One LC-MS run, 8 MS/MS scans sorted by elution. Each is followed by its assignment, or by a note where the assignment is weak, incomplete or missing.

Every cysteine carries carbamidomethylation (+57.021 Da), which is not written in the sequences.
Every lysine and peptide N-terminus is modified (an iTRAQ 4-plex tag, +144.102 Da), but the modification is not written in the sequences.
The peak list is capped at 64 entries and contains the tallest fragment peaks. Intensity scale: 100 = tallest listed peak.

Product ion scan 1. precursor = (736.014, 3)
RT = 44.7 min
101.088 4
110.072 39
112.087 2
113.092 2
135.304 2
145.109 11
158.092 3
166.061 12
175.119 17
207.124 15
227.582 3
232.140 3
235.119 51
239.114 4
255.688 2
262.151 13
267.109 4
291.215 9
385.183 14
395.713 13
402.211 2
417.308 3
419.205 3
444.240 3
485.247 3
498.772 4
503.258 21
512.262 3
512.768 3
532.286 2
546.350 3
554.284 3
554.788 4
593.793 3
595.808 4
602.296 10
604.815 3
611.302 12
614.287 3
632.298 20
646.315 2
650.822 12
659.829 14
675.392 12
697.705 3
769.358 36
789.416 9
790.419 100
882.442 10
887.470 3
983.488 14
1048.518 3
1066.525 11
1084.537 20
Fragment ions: y1 +R at 175.119; y2 +S at 262.151; b1 +K at 417.308; b2 +E at 546.350; b3 +E at 675.392; b4 +D at 790.419; b4++ at 395.713; b5 +P at 887.470; b5++ at 444.240; b6++ +H at 512.768; y1-NH3 at 158.092; y4-H3PO4 at 402.211; y5-H3PO4 at 503.258; y6-H3PO4 at 632.298; y7-H3PO4 at 769.358; y7-H3PO4++ at 385.183; y8-H3PO4 at 882.442; y9-H3PO4 at 983.488; y10-H3PO4 at 1084.537; y11-H3PO4++ at 611.302; y12-H3PO4++ at 659.829; b7-H2O++ at 554.284; b8-H2O++ at 604.815; int(PH-CO) at 207.124; int(PH) at 235.119; int(HT) at 239.114; int(HE) at 267.109; imm(H) at 110.072; imm(R-NH3) at 112.087; intact tag at 145.109; b7-H2O++ isotope at 554.788
First choice: KEEDPHTTLHETAS[+79.9663]SR
Conf.: likely
Close rivals: KEEDPHTTLHETASS[+79.9663]R, unlikely; KEEDPHTTLHET[+79.9663]ASSR, unlikely
Same sequence; the site is what is uncertain.

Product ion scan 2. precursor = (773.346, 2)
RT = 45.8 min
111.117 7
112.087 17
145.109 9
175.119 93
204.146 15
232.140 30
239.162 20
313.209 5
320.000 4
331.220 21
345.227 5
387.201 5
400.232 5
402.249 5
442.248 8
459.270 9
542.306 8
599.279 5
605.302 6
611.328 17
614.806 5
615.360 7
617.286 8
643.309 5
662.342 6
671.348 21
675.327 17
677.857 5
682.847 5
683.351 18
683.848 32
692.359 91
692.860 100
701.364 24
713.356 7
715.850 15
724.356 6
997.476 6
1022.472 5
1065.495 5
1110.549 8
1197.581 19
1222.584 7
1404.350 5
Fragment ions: y1 +R at 175.119; y2 +R at 331.220; y6++ at 387.201; b1 +S at 232.140; b2 +L at 345.227; b3 +G at 402.249; b4 +G at 459.270; y2-H2O at 313.209; y3-H2O at 442.248; b5-CH4SO at 542.306; b6-H3PO4 at 675.327; a1 at 204.146; precursor-H3PO4++ at 724.356; int(PSEER) at 599.279; imm(R-NH3) at 112.087; intact tag at 145.109
First choice: SLGGM[+15.9949]S[+79.9663]PSEERR
Conf.: probable
Close rivals: SLGGM[+15.9949]SPS[+79.9663]EERR, unlikely
Same sequence; the site is what is uncertain.

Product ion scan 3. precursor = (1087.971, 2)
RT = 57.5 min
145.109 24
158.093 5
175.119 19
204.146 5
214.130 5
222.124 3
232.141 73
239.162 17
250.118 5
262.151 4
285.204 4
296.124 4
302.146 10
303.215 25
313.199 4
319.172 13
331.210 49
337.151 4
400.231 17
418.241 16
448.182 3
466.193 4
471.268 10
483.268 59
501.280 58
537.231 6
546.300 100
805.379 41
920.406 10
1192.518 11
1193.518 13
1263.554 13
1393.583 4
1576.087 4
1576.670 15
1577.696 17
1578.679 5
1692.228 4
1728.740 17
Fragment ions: y1 +R at 175.119; y2 +S at 262.151; y3 +G at 319.172; y4 +V at 418.241; y6 +GA at 546.300; y9 +SGD at 805.379; y10 +D at 920.406; y13 +GSQ at 1192.518; y14 +A at 1263.554; y17 +PSE at 1576.670; b1 +S at 232.141; b2 +V at 331.210; y1-NH3 at 158.093; y3-NH3 at 302.146; y5-H2O at 471.268; b2-H2O at 313.199; b3-H3PO4 at 400.231; b4-H3PO4 at 501.280; a1 at 204.146; a2 at 303.215; intact tag at 145.109; y13 isotope at 1193.518
First choice: SVS[+79.9663]TPSEAGSQDSGDGAVGSR
Conf.: probable
Close rivals: SVST[+79.9663]PSEAGSQDSGDGAVGSR, unlikely
Same sequence; the site is what is uncertain.

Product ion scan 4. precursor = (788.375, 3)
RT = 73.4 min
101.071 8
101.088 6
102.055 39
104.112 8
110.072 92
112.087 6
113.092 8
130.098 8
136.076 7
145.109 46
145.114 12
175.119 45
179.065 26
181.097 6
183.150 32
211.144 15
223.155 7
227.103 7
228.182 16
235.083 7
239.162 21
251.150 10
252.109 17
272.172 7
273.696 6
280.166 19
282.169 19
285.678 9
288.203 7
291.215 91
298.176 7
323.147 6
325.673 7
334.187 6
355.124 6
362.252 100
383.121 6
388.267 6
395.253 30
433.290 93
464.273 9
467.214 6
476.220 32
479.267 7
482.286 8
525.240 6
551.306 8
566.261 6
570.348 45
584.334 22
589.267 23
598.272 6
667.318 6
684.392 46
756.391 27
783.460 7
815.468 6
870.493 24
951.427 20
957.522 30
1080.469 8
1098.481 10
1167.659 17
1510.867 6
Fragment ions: y1 +K at 291.215; y2 +A at 362.252; y3 +A at 433.290; y4 +H at 570.348; y4++ at 285.678; y5 +N at 684.392; y6 +V at 783.460; y7 +S at 870.493; y8 +S at 957.522; y8++ at 479.267; y10 +PL at 1167.659; y10++ at 584.334; b1 +H at 282.169; b2 +L at 395.253; b3 +S at 482.286; y5-NH3++ at 334.187; b3-H2O at 464.273; b4-H3PO4 at 551.306; b9-H3PO4 at 1098.481; b10-H3PO4++ at 598.272; int(PL-CO) at 183.150; int(PL) at 211.144; int(EP) at 227.103; int(NH) at 252.109; int(PLS-H2O) at 280.166; int(PLS) at 298.176; int(NHA) at 323.147; imm(E) at 102.055; imm(H) at 110.072; intact tag at 145.109
First choice: HLSS[+79.9663]TSDDEPLSSVNHAAK
Conf.: possible
Close rivals: HLSSTS[+79.9663]DDEPLSSVNHAAK, unlikely; HLSST[+79.9663]SDDEPLSSVNHAAK, unlikely
Same sequence; the site is what is uncertain.

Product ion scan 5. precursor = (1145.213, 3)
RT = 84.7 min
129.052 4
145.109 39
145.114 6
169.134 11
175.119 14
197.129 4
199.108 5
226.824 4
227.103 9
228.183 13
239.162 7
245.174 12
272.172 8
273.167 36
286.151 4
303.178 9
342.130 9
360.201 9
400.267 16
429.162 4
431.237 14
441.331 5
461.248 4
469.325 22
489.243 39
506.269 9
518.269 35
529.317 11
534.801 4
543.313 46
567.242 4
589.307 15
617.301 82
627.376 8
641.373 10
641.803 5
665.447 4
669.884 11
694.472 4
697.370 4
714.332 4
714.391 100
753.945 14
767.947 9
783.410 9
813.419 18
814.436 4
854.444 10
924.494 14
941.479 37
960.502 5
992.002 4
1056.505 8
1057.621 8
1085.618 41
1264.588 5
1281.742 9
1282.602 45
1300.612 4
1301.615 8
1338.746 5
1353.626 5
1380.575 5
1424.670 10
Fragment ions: y1 +R at 175.119; y2 +Q at 303.178; y3 +Q at 431.237; y4 +S at 518.269; y6 +PV at 714.391; y12 at 1380.575; b1 +Q at 273.167; b2 +S at 360.201; b3 +E at 489.243; b4 +Q at 617.301; b6 +PV at 813.419; b7 +K at 1085.618; b7++ at 543.313; b9 +PV at 1281.742; b9++ at 641.373; b10 +G at 1338.746; b10++ at 669.884; b12++ +PV at 767.947; b16++ at 992.002; y2-NH3 at 286.151; y6-NH3 at 697.370; y7-H3PO4 at 783.410; y8-H3PO4 at 854.444; y9-H3PO4 at 941.479; y10-H3PO4 at 1056.505; y12-H3PO4 at 1282.602; y12-H3PO4++ at 641.803; y13-H3PO4 at 1353.626; y14-H3PO4 at 1424.670; b7-NH3++ at 534.801; a1 at 245.174; a3 at 461.248; a4 at 589.307; a7 at 1057.621; int(PV-CO) at 169.134; int(PV) at 197.129; int(PE-CO) at 199.108; int(PE) at 227.103; int(PED) at 342.130; int(PEDS) at 429.162; int(PVK) at 469.325; int(PVKPV) at 665.447; intact tag at 145.109
First choice: QSEQPVKPVGPVM[+15.9949]DDAAPEDSAS[+79.9663]PVSQQR
Conf.: confident

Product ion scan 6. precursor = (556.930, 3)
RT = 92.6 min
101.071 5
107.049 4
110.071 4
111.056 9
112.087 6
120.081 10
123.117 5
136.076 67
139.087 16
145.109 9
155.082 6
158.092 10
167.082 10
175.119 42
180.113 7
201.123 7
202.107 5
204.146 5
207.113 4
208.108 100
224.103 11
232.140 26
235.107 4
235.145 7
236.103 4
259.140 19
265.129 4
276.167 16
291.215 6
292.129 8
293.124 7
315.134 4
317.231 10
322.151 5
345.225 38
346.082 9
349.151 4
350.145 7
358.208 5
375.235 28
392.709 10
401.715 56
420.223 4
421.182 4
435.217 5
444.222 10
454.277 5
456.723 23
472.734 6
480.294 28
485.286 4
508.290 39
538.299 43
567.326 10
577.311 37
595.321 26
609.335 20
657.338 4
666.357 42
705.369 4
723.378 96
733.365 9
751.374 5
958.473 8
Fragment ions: y1 +R at 175.119; y2 +T at 276.167; y3 +V at 375.235; y4 +Y at 538.299; y5 +A at 609.335; y6 +G at 666.357; y7 +G at 723.378; b1 +S at 232.140; b2 +L at 345.225; b3 +Y at 508.290; b4 +S at 595.321; y1-NH3 at 158.092; y2-NH3 at 259.140; y3-NH3 at 358.208; y7-H2O at 705.369; y8-H2O++ at 401.715; b4-H2O at 577.311; b6-H3PO4 at 751.374; a1 at 204.146; a2 at 317.231; a3 at 480.294; a4 at 567.326; int(PG) at 155.082; int(VT) at 201.123; int(AY-CO) at 207.113; int(AY) at 235.107; int(GAY) at 292.129; int(GGAY) at 349.151; imm(R-NH3) at 112.087; imm(Y) at 136.076; intact tag at 145.109
First choice: SLYSSS[+79.9663]PGGAYVTR
Conf.: probable
Close rivals: SLYSS[+79.9663]SPGGAYVTR, unlikely
Same sequence; the site is what is uncertain.

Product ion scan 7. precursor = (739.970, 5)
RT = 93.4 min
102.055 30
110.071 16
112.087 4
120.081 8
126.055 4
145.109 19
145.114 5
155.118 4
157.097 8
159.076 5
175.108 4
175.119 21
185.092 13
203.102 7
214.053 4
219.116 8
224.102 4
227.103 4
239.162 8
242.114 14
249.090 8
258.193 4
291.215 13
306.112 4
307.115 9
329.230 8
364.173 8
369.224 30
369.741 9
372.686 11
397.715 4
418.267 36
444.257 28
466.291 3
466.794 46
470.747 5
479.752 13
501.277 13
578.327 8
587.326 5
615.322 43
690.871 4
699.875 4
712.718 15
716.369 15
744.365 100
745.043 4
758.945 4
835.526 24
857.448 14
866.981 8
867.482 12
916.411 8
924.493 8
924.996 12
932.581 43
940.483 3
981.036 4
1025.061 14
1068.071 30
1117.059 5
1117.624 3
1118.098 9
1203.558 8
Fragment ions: y1 +R at 175.119; y3 +PP at 369.224; y5++ +PK at 369.741; y6 +P at 835.526; y6++ at 418.267; y7 +P at 932.581; y7++ at 466.794; y17++ at 1117.059; y17+++ at 745.043; b1 +I at 258.193; b2 +A at 329.230; b3 +D at 444.257; b4 +G at 501.277; b5 +N at 615.322; b6 +E at 744.365; b7 +I at 857.448; y11-H3PO4++ at 758.945; y13-H3PO4++ at 866.981; y14-H3PO4++ at 924.493; y15-H3PO4++ at 981.036; y17-H3PO4++ at 1068.071; b8-H2O at 940.483; a5 at 587.326; a6 at 716.369; int(TG) at 159.076; int(TT-CO) at 175.108; int(TT-H2O) at 185.092; int(TT) at 203.102; int(TM[+15.9949]) at 249.090; int(GTM[+15.9949]) at 306.112; imm(E) at 102.055; imm(R-NH3) at 112.087; intact tag at 145.109; y13-H3PO4++ isotope at 867.482; y14-H3PO4++ isotope at 924.996
First choice: IADGNEITTGTM[+15.9949]VSSIDSEKQDS[+79.9663]PPPKPPR
Conf.: probable

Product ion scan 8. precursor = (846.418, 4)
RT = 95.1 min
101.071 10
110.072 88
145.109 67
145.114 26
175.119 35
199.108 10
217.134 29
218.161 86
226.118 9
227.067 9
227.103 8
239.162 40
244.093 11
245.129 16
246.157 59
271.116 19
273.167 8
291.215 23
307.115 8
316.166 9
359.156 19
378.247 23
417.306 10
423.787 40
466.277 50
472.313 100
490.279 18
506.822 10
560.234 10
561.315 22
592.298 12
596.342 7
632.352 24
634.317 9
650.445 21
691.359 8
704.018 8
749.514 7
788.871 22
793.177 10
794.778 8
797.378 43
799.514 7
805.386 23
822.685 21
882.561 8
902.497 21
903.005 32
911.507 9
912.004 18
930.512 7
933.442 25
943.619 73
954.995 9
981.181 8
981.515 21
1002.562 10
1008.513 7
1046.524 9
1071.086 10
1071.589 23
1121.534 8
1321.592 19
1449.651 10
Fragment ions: y1 +K at 291.215; y2 +S at 378.247; y3 +K at 650.445; y4 +V at 749.514; y5++ +P at 423.787; y6 +P at 943.619; y6++ at 472.313; b1 +T at 246.157; b3 +PF at 490.279; b4 +A at 561.315; b6 +ED at 805.386; b7 +Q at 933.442; b8 +L at 1046.524; b9++ +H at 592.298; y7-H3PO4++ at 506.822; y14-H3PO4++ at 911.507; a1 at 218.161; int(PE-CO) at 199.108; int(PF-CO) at 217.134; int(PE) at 227.103; int(DQ) at 244.093; int(PF) at 245.129; int(PFA) at 316.166; int(PFAED) at 560.234; imm(Q) at 101.071; imm(H) at 110.072; intact tag at 145.109; y14-H3PO4++ isotope at 912.004
First choice: TPFAEDQLHT[+79.9663]VPERSPENS[+79.9663]PPVKSK
Conf.: possible
Close rivals: TPFAEDQLHTVPERS[+79.9663]PENS[+79.9663]PPVKSK, unlikely; TPFAEDQLHT[+79.9663]VPERS[+79.9663]PENSPPVKSK, unlikely
Same sequence; the site is what is uncertain.

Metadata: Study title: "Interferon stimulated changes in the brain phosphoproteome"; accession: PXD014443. The analysed material came from Mus musculus. Urea/thiourea lysis, reduction/alkylation, trypsin digestion, 4-plex iTRAQ labelling, phosphopeptide enrichment into single, multi and non-phosphorylated pools, offline HILIC fractionation (10 fractions), DDA on Q Exactive Plus. Experimental condition: material: primary astrocytes; extract: singly phosphorylated peptides; fraction: 2. The digesting enzyme was trypsin.